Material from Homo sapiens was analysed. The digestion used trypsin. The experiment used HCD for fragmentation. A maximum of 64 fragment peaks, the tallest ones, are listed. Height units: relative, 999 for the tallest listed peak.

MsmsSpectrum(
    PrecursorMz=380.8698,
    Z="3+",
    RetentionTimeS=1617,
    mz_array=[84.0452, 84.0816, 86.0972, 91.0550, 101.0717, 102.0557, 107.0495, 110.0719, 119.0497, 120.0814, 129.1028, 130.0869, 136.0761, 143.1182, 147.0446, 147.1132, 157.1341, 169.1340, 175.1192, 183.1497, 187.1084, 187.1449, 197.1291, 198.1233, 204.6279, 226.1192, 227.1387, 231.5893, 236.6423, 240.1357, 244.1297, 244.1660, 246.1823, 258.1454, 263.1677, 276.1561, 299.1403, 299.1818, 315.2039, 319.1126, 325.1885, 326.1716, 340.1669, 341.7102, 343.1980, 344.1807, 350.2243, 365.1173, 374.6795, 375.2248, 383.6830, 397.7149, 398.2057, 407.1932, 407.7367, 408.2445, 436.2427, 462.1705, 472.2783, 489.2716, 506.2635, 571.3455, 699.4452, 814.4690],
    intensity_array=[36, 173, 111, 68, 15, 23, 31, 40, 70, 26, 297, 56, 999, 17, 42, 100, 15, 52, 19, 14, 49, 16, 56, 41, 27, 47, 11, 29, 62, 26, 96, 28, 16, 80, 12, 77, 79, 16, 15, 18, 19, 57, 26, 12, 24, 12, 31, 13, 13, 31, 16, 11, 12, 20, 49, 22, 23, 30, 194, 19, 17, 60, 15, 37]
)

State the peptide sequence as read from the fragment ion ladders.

The precursor m/z of 380.8698 at charge 3+ translates to a neutral mass of 1139.588 Da.

y ions in order from the C-terminus, measured from water plus a proton (19.018):
y1 147.1132: +128.0954 = K
y2 276.1561: +129.0429 = E
y3 375.2248: +99.0687 = V
y4 472.2783: +97.0535 = P
y5 571.3455: +99.0672 = V
y6 699.4452: +128.0997 = K
y7 814.4690: +115.0238 = maybe D
The last y ion falls 326.13 short of MH+, which corresponds to maybe Y + Y

From these steps alone: <326.13><115.0238>KVPVEK.

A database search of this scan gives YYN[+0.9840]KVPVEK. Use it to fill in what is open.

YY weighs 326.127, for the gap of 326.13.
N[+0.9840] weighs 115.027, for the gap of 115.0238.
The peptide's calculated mass is 1139.586 Da.

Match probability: 99%
Matched peaks:
ion	m/z
immonium E-H2O	84.05
immonium K-NH3	84.08
immonium E	102.06
y1-H2O	129.10
y1-NH3	130.09
immonium Y	136.08
y1	147.11
int. VP-CO	169.13
int. VP	197.13
y4++	236.64
int. N[+0.9840]K	244.13
y2-H2O	258.15
y2	276.16
a2	299.14
int. PVE	326.17
y6-NH3++	341.71
int. N[+0.9840]KV	343.20
y6++	350.22
y3	375.22
int. YN[+0.9840]K	407.19
y7++	407.74
y4	472.28
y8++	489.27
int. YN[+0.9840]KV	506.26
y5	571.35
y6	699.45
y7	814.47